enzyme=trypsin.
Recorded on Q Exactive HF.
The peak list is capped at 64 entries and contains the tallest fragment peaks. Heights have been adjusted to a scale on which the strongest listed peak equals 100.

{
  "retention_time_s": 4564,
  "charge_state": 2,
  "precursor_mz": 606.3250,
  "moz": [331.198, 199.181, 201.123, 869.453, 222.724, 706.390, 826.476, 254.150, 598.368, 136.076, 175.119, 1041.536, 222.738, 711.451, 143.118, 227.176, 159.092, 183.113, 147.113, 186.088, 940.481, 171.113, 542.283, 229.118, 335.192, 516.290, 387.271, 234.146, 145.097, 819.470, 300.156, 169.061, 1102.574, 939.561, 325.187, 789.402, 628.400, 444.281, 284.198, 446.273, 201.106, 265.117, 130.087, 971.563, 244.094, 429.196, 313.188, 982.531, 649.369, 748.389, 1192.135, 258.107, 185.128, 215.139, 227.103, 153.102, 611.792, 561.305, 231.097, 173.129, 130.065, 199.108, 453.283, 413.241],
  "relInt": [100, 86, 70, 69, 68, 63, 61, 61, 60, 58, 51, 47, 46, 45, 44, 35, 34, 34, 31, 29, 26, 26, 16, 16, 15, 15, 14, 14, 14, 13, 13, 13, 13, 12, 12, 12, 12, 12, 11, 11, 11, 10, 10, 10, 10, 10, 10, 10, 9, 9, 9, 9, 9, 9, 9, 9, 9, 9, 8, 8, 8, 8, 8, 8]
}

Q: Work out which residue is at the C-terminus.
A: Arginine, written R.

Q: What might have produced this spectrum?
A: AVTAYGFDIVR
Chance of being right: 99%
Alternative assignments: none

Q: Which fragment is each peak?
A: 136.076 [immonium Y] | 143.118 [a2] | 153.102 [b2-H2O] | 171.113 [b2] | 175.119 [y1] | 254.150 [b3-H2O] | 325.187 [y5^2] | 387.271 [y3] | 649.369 [y5] | 706.390 [y6] | 869.453 [y7] | 940.481 [y8] | 1041.536 [y9]

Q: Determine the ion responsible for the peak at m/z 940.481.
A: Peak m/z 940.481 -> y8: the last 8 residues (AYGFDIVR), charge 1+.

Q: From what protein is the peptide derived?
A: 5-methyltetrahydropteroyltriglutamate--homocysteine S-methyltransferase (KK1_014786, A0A151SX55), residues 260 to 270.